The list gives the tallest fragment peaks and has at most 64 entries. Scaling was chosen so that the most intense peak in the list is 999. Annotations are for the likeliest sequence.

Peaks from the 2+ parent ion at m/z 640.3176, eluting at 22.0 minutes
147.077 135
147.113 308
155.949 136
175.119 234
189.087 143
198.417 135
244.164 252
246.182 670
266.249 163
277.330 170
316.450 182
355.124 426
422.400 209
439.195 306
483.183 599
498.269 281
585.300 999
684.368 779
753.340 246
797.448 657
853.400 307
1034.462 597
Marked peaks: [(147.113, "y1 +K"), (246.182, "y2 +V"), (498.269, "y4 +HD"), (585.300, "y5 +S"), (684.368, "y6 +V"), (797.448, "y7 +L"), (355.124, "b3 +(-17.03)-QDQ"), (483.183, "b4 +Q"), (1034.462, "b9"), (439.195, "VSHD internal")]
Ranking:
  (-17.03)-QDQQLVSHDVK [99%]
Mods: cyclisation to pyroglutamate on the N-terminus; Chemical formula: C54H86N16O20; Cleavages seen: 7 of 10; Precursor neutral mass: 1278.621 Da

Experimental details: Sampled organism(s): Arabidopsis thaliana. Protein digestion was performed with trypsin.